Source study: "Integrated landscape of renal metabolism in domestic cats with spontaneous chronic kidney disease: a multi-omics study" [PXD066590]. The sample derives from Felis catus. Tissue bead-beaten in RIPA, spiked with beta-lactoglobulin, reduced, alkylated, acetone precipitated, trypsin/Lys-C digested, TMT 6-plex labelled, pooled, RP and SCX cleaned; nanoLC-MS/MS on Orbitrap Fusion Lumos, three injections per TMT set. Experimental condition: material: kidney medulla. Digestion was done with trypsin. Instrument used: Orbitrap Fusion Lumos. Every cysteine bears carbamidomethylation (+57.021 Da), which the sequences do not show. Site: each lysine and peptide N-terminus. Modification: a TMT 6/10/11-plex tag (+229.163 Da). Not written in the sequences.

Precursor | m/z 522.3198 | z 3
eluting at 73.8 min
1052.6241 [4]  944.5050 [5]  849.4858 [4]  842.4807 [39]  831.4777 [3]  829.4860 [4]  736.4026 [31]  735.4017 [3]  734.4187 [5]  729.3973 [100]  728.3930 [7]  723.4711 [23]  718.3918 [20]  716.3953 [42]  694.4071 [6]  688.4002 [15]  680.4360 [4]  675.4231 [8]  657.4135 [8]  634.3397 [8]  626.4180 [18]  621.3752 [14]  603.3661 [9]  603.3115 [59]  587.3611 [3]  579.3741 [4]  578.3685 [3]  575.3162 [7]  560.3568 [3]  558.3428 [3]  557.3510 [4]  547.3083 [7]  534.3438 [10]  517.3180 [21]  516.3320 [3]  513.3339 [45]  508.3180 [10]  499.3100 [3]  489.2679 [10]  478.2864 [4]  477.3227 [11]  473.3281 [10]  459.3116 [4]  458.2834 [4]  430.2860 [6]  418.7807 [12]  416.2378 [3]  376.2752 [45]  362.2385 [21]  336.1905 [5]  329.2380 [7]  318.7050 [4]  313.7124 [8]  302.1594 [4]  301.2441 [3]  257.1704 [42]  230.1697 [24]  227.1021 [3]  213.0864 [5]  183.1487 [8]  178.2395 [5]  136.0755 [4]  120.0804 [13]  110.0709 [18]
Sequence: SLSPDLPLHK (99%)
Modifications: only the fixed ones
Error: -0.9 ppm
Backbone bonds with an ion: 7 of 9
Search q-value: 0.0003
Protein match: Xylulose kinase (XYLB, A0ABI7WP69)
Species: Felis catus
Interpreted peaks:
110.07 Imm-H
213.09 int(PD)
230.17 cleaved tag
257.17 y(2)++
313.71 y(3)++
362.24 y(4)++
376.28 y(1)
418.78 y(5)++
430.29 b(2)
499.31 b(3)-H2O
513.33 y(2)
517.32 b(3)
626.42 y(3)
723.47 y(4)
729.40 b(5)
842.48 b(6)
1052.62 b(8)